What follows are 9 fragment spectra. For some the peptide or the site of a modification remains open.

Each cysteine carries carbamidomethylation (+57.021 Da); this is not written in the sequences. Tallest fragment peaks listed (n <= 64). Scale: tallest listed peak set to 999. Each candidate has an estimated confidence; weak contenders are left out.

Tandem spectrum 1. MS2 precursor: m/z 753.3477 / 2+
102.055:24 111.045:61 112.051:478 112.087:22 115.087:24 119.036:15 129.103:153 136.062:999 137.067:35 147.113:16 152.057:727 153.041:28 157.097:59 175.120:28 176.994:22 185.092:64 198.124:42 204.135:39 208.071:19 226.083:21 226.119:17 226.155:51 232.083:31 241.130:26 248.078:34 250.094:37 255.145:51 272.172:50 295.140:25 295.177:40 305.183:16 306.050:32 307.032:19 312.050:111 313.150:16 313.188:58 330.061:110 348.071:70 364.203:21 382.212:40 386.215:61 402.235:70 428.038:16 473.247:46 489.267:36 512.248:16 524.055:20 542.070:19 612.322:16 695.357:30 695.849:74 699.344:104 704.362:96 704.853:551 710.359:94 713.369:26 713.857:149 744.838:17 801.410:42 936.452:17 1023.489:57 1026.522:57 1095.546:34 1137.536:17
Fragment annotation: 147.113 y1 | 204.135 y2 | 305.183 y3 | 402.235 y4 | 489.267 y5 | 801.410 y8 | 1026.522 y10 | 185.092 b2 | 313.188 b3 | 129.103 y1-H2O | 1095.546 y11-H3PO4 | 612.322 y12-H3PO4++ | 295.177 b3-H2O | 382.212 b4-H3PO4 | 157.097 a2 | 704.362 prec-H3PO4++ | 744.838 prec-NH3++
Plausible peptides:
* SPKS(ph)PQSPQSPTGK, probability 90%
Mods: phosphorylation on S4
Formula: C60H101N18O25P
Theoretical neutral mass: 1504.6923 Da
Precursor mass error: -7.6 ppm
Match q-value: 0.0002
Protein: S-adenosyl-L-methionine-dependent methyltransferase (NCU04907, Q7S3W0)

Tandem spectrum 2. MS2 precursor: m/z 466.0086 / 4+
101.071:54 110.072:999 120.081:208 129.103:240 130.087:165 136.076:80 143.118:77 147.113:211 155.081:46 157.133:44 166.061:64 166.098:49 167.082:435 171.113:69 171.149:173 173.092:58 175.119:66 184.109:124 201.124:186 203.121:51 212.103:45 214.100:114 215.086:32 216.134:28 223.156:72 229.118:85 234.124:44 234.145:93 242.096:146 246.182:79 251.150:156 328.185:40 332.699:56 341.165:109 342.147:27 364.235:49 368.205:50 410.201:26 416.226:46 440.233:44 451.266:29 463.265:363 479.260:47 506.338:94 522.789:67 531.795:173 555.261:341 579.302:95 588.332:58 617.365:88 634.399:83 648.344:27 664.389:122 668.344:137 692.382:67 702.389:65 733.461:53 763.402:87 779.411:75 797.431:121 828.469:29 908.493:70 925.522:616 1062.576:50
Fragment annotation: 147.113 y1 | 234.145 y2 | 828.469 y7 | 925.522 y8 | 463.265 y8++ | 1062.576 y9 | 531.795 y9++ | 588.332 y10++ | 702.389 y12++ | 129.103 y1-H2O | 130.087 y1-NH3 | 216.134 y2-H2O | 908.493 y8-NH3 | 522.789 y9-H2O++ | 242.096 b2-H2O | 341.165 b3-H2O | 342.147 b3-NH3 | 440.233 b4-H2O | 555.261 b5-H2O | 668.344 b6-H2O | 101.071 a1 | 184.109 internal PN-CO | 201.124 internal IS | 212.103 internal PN | 223.156 internal LH-CO | 229.118 internal DI | 251.150 internal LH | 328.185 internal VDI | 364.235 internal ILH | 368.205 internal PNR | 479.260 internal DILH | 579.302 internal PNRPN | 692.382 internal PNRPNI | 110.072 imm H
Plausible peptides:
* QMVVDILHPNRPNISK, probability 90%
Mods: none
Formula: C81H137N25O23S
Theoretical neutral mass: 1860.0040 Da
Precursor mass error: +0.7 ppm
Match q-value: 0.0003
Protein: 40S ribosomal protein S24 (NCU07182, Q1K5V9)

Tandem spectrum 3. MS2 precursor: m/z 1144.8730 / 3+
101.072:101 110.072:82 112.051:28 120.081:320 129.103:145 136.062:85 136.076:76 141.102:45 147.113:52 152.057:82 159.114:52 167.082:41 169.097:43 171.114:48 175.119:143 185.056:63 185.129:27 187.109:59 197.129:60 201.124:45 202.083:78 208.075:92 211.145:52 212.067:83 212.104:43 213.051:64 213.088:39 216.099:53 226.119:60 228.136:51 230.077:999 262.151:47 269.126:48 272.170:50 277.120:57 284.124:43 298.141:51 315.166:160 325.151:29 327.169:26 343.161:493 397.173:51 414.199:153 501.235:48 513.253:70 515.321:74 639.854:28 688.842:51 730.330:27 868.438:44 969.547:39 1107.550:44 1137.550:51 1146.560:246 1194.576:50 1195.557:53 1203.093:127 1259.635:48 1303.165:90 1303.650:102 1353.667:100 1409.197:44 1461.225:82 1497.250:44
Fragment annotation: 175.119 y1 | 262.151 y2 | 513.253 y4 | 868.438 y7 | 230.077 b2 | 343.161 b3 | 414.199 b4 | 501.235 b5 | 730.330 b7 | 1146.560 y21-H3PO4++ | 1203.093 y22-H3PO4++ | 1259.635 y23-H3PO4++ | 1353.667 y25-H3PO4++ | 1461.225 y27-H3PO4++ | 212.067 b2-H2O | 213.051 b2-NH3 | 325.151 b3-H2O | 397.173 b4-NH3 | 202.083 a2 | 315.166 a3 | 185.129 internal IA | 197.129 internal PV | 201.124 internal SI | 211.145 internal LP | 216.099 internal SQ | 228.136 internal NI | 101.072 imm Q | 110.072 imm H
Plausible peptides:
* DNIASQTSILPVVEEAAEGRSS(ph)TEQQVHNSR, probability 35%
* DNIASQTSILPVVEEAAEGRS(ph)STEQQVHNSR, probability 35%
* DNIASQTSILPVVEEAAEGRSST(ph)EQQVHNSR, probability 20%
Too few site-determining ions to place the modification firmly.
Protein: 1-phosphatidylinositol-4-phosphate 5-kinase (mss4, Q7S575)

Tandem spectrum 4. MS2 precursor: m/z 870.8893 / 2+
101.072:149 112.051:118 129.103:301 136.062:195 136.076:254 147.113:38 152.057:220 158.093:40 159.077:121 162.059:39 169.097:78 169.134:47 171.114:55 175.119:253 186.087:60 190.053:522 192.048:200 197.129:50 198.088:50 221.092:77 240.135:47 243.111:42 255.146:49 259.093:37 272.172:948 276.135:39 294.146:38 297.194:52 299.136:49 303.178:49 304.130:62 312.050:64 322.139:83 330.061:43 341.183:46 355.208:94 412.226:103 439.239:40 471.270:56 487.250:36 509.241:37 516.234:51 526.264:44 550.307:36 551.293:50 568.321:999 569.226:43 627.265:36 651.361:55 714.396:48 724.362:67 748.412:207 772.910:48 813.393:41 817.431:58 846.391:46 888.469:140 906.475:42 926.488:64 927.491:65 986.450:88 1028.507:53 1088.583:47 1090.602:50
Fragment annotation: 175.119 y1 | 303.178 y2 | 471.270 y4 | 568.321 y5 | 846.391 y7 | 171.114 b2 | 158.093 y1-NH3 | 551.293 y5-NH3 | 651.361 y6-H3PO4 | 748.412 y7-H3PO4 | 986.450 y9-H3PO4 | 526.264 b6-H2O | 243.111 internal GQG | 101.072 imm Q
Plausible peptides:
* LGQGTSIAS(ph)PT(ph)PPAQR, probability 40%
* LGQGTS(ph)IASPT(ph)PPAQR, probability 30%
* LGQGT(ph)SIASPT(ph)PPAQR, probability 25%
Too few site-determining ions to place the modification firmly.
Protein: Uncharacterized protein (NCU08709, Q1K8W1)

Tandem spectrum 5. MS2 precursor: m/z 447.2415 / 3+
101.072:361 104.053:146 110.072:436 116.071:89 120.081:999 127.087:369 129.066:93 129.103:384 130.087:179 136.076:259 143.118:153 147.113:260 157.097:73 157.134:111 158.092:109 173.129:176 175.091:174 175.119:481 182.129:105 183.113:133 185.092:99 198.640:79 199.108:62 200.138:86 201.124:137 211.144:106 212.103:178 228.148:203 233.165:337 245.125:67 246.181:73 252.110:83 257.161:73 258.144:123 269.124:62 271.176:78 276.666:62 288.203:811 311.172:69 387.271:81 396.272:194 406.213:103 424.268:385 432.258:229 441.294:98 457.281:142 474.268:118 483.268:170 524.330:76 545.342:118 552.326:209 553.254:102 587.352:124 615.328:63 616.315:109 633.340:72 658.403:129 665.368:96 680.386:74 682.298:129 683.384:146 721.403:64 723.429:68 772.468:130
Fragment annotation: 175.119 y1 | 432.258 y4 | 545.342 y5 | 772.468 y7 | 682.298 b6 | 158.092 y1-NH3 | 245.125 y2-NH3 | 175.091 a2 | 104.053 imm M | 110.072 imm H
Plausible peptides:
* AMVEHNLLAVSR, probability 90%
Mods: none
Formula: C57H98N18O17S
Theoretical neutral mass: 1338.7078 Da
Precursor mass error: -3.8 ppm
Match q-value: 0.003
Protein: COP9 signalosome complex subunit 4 (csn-4, Q7S0P8)

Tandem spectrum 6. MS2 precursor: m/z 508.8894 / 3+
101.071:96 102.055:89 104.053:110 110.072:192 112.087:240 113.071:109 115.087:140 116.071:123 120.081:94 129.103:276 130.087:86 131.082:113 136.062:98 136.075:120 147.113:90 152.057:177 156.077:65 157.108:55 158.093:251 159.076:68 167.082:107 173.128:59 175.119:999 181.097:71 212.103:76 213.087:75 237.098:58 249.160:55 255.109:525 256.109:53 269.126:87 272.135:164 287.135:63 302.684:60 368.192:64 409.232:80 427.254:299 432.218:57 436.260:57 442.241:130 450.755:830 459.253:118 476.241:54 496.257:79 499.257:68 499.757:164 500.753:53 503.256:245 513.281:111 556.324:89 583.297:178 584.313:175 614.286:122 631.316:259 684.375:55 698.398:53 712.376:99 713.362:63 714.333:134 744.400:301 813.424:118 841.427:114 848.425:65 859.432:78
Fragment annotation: 175.119 y1 | 409.232 y3 | 496.257 y4 | 583.297 y5 | 714.333 y6 | 159.076 b2 | 157.108 y1-H2O | 158.093 y1-NH3 | 131.082 a2 | 104.053 imm M | 110.072 imm H | 112.087 imm R-NH3
Plausible peptides:
* SAS(ph)DGTVLMSSPHR, probability 55%
* SASDGT(ph)VLMSSPHR, probability 25%
* S(ph)ASDGTVLMSSPHR, probability 10%
Too few site-determining ions to place the modification firmly.
Protein: DUF4484 domain-containing protein (NCU00167, Q7RXP1)

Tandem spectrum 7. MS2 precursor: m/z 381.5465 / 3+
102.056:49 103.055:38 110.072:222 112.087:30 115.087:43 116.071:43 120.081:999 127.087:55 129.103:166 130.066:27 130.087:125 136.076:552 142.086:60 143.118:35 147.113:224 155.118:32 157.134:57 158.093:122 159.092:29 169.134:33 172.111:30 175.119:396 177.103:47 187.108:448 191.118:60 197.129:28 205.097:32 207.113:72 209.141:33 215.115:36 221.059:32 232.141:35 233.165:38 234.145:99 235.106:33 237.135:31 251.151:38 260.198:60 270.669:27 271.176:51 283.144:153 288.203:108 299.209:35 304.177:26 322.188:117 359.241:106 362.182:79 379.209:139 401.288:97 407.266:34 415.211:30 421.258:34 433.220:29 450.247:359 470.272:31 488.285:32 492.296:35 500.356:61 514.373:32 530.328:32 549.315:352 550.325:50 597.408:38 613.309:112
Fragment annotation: 175.119 y1 | 288.203 y2 | 359.241 y3 | 488.285 y4 | 322.188 b3 | 421.258 b4 | 158.093 y1-NH3 | 271.176 y2-NH3 | 470.272 y4-H2O | 304.177 b3-H2O | 157.134 a2 | 102.056 imm E | 110.072 imm H | 112.087 imm R-NH3 | 120.081 imm F
Plausible peptides:
* AIHVFSEALR, probability 98%
Mods: none
Formula: C52H83N15O14
Theoretical neutral mass: 1141.6244 Da
Precursor mass error: -5.9 ppm
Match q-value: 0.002
Protein: Galactokinase (NCU08687, Q7S869)

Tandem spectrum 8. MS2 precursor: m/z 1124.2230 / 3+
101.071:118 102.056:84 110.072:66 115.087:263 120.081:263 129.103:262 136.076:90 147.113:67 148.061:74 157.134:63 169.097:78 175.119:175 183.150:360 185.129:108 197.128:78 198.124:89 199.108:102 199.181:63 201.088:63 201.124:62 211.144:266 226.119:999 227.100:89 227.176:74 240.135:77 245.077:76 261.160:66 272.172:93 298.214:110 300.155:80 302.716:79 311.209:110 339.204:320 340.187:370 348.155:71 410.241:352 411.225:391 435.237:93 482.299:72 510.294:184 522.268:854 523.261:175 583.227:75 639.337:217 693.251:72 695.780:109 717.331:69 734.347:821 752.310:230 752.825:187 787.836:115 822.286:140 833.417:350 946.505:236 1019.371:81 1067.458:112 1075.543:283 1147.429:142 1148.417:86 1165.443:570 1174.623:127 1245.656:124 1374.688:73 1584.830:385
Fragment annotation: 175.119 y1 | 435.237 y3 | 522.268 y4 | 734.347 y6 | 833.417 y7 | 946.505 y8 | 1075.543 y9 | 1174.623 y10 | 1245.656 y11 | 1374.688 y12 | 1584.830 y14 | 199.108 b2 | 693.251 b6 | 822.286 b7 | 1165.443 b10 | 1019.371 b9-H2O | 1067.458 b10-H3PO4 | 1147.429 b10-H2O | 1148.417 b10-NH3 | 157.134 internal IA-CO | 183.150 internal PI-CO | 185.129 internal IA | 197.128 internal VP | 198.124 internal QP-CO | 201.088 internal EA | 211.144 internal PI | 226.119 internal QP | 298.214 internal IAI | 300.155 internal EAV | 339.204 internal PQI | 340.187 internal PIE | 348.155 internal SPY | 410.241 internal PQIA | 411.225 internal PIEA | 510.294 internal PIEAV | 639.337 internal PIEAVE | 101.071 imm Q | 102.056 imm E | 136.076 imm Y
Plausible peptides:
* TPS(ph)PTEESQQPQIAIVPIEAVEIVPDSPYR, probability 80%
* T(ph)PSPTEESQQPQIAIVPIEAVEIVPDSPYR, probability 10%
* TPSPT(ph)EESQQPQIAIVPIEAVEIVPDSPYR, probability 10%
Too few site-determining ions to place the modification firmly.
Protein: Protein stu-1 (stu-1, Q7S9L2)

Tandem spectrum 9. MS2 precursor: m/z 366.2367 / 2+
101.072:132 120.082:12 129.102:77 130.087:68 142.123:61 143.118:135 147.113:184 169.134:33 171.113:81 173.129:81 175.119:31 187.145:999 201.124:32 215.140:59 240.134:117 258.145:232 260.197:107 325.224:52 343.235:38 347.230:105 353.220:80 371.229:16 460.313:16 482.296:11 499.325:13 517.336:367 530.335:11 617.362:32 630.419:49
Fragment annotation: 147.113 y1 | 260.197 y2 | 347.230 y3 | 460.313 y4 | 517.336 y5 | 630.419 y6 | 215.140 b2 | 129.102 y1-H2O | 130.087 y1-NH3 | 499.325 y5-H2O | 187.145 a2 | 143.118 internal LG-CO | 171.113 internal LG | 173.129 internal LS-CO | 201.124 internal LS | 240.134 internal GLS-H2O | 258.145 internal GLS | 371.229 internal LGLS
Plausible peptides:
* TLGLSIK, probability 95%
Mods: none
Formula: C33H62N8O10
Theoretical neutral mass: 730.4589 Da
Precursor mass error: -0.1 ppm
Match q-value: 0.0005
Protein: Plasma membrane ATPase (pma-1, P07038)

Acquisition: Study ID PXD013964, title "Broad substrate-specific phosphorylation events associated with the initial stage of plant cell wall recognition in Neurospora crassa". The sample comes from Neurospora crassa. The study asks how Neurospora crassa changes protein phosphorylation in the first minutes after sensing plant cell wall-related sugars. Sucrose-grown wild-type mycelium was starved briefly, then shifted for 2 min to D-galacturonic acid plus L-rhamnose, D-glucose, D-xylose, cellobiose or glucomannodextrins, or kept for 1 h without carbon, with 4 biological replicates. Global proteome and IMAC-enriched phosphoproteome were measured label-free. Enzyme used for proteolysis: trypsin. Mass spectrometer used: Q Exactive.